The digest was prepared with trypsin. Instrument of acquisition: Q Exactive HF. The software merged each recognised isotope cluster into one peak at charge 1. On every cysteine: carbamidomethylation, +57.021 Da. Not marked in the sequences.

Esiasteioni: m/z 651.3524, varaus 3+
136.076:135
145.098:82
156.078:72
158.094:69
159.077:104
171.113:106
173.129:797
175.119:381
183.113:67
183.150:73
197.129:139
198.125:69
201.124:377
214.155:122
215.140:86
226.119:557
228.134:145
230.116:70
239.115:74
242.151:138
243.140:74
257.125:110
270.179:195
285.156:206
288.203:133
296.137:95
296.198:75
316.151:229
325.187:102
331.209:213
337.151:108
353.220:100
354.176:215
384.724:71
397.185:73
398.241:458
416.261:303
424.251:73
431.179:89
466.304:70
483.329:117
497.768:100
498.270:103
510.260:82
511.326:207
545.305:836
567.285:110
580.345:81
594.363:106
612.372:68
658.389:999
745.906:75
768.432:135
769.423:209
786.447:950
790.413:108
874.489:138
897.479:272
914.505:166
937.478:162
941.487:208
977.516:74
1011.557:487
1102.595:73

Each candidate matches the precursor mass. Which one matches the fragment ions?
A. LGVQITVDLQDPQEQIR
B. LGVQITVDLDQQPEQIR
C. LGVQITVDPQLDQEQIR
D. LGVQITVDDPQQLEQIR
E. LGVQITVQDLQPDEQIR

D fits best. Matches (b and y ions) = 9 for A, 9 for B, 9 for C, 14 for D and 9 for E.

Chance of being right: 99%
Peaks accounted for: {"y1": 175.119, "y2": 288.203, "y3": 416.261, "y4": 545.305, "y5": 658.389, "y6": 786.447, "y7": 914.505, "y8": 1011.557, "b2": 171.113, "b3": 270.179, "b4": 398.241, "b5": 511.326, "b6": 612.372, "b9": 941.487, "y1-NH3": 158.094, "y6-H2O": 768.432, "y6-NH3": 769.423, "y6-H2O²⁺": 384.724, "y7-NH3": 897.479, "y8-NH3²⁺": 497.768, "b6-H2O": 594.363, "a5": 483.329, "TV-CO internal": 173.129, "TV-H2O internal": 183.113, "IT-H2O internal": 197.129, "PQ-CO internal": 198.125, "TV internal": 201.124, "QI-CO internal": 214.155, "IT internal": 215.140, "PQ internal": 226.119, "VQ internal": 228.134, "QI internal": 242.151, "QQ internal": 257.125, "GVQ internal": 285.156, "TVD internal": 316.151, "PQQ internal": 354.176, "TVDD internal": 431.179, "y8-NH3²⁺ M+1": 498.270}